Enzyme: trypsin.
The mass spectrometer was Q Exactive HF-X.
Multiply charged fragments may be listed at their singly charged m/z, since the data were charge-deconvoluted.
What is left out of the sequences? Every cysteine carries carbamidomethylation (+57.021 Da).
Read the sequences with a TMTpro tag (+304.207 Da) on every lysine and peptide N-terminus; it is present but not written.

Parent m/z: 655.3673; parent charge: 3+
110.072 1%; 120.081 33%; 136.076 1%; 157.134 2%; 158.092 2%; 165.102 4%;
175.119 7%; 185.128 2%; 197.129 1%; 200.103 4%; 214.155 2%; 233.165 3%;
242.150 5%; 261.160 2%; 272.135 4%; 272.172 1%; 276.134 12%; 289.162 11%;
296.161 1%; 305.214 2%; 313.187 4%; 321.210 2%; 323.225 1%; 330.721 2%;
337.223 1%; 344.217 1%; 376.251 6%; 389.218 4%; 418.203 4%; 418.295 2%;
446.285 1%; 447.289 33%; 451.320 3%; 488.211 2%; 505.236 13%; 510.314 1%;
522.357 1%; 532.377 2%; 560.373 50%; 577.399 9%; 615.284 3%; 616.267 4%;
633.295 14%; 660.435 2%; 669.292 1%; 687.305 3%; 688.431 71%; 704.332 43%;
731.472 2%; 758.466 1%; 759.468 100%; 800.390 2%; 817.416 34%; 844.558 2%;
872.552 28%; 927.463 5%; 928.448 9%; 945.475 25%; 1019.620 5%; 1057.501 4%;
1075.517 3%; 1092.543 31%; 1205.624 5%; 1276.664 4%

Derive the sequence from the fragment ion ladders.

The precursor's neutral mass is 1963.080 Da, given m/z 655.3673 and charge 3+.

y ladder as read from the C-terminus, with water plus a proton (19.018) as the base:
y1 175.119: +156.101 = R
y2 289.162: +114.043 = N
y3 418.203: +129.041 = E
y4 505.236: +87.033 = S
y5 633.295: +128.059 = Q
y6 704.332: +71.037 = A
y7 817.416: +113.084 = L/I
y8 945.475: +128.059 = Q
y9 1092.543: +147.068 = F
y10 1205.624: +113.081 = L/I
y11 1276.664: +71.040 = A
Spacing between the final y ion and MH+: 687.42 = an unassigned stretch

b ladder, starting at 1.007 for a proton, read from the N-terminus:
b1 376.251: +375.244 = A with the terminal +304.21
b2 447.289: +71.038 = A
b3 560.373: +113.084 = L/I
b4 688.431: +128.058 = Q
b5 759.468: +71.037 = A
b6 872.552: +113.084 = L/I
b7 1019.620: +147.068 = F

The match is AALQALFQLAQSENR (calculated mass 1963.081 Da). Caveat: nothing in these steps tells L from I.

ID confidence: 0.99
Annotated peaks: 759.468 b5, 688.431 b4, 560.373 b3, 704.332 y6, 817.416 y7, 447.289 b2, 120.081 imm F, 1092.543 y9, 872.552 b6, 945.475 y8, 633.295 y5, 505.236 y4, 276.134 internal FQ, 289.162 y2, 928.448 y8-NH3, 175.119 y1, 376.251 b1, 927.463 y8-H2O, 1019.620 b7, 242.150 internal LQ, 1205.624 y10, 389.218 internal LFQ, 313.187 internal ALQ, 272.135 y2-NH3, 418.203 y3, 1276.664 y11, 200.103 internal QA, 616.267 y5-NH3, 615.284 y5-H2O, 233.165 internal LF-CO, 687.305 y6-NH3, 1075.517 y9-NH3, 158.092 y1-NH3, 488.211 y4-NH3, 660.435 a4, 731.472 a5, 844.558 a6, 185.128 internal AL, 157.134 internal AL-CO, 214.155 internal LQ-CO, 305.214 whole tag, 800.390 y7-NH3, 532.377 a3, 261.160 internal LF